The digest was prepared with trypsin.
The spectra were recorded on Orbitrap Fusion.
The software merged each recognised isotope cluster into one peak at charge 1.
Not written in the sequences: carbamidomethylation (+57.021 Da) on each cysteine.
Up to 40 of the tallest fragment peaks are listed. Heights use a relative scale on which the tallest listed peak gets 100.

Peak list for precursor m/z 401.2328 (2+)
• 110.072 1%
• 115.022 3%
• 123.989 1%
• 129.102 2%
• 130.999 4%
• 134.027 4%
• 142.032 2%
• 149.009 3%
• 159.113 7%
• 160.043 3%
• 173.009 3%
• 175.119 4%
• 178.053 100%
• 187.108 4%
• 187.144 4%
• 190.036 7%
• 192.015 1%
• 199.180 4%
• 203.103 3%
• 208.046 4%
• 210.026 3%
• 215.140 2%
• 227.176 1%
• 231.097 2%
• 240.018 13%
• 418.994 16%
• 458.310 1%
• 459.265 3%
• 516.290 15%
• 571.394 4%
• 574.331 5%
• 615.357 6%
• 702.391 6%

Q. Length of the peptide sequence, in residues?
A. A total of 9 residues.

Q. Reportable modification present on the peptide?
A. No modifications to list.

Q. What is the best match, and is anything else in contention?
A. VSVGGGLGR
Probability: 99%

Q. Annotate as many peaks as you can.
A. 516.290: y6, 159.113: a2, 615.357: y7, 702.391: y8, 175.119: y1, 187.108: b2, 459.265: y5

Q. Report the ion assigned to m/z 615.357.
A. m/z 615.357 is assigned as y7, that is, the last 7 residues (VGGGLGR), charge 1+.

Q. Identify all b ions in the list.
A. b2.

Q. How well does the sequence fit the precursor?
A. With a calculated m/z of 401.2325, the error comes to +0.7 ppm.

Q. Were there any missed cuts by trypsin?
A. No missed cleavages.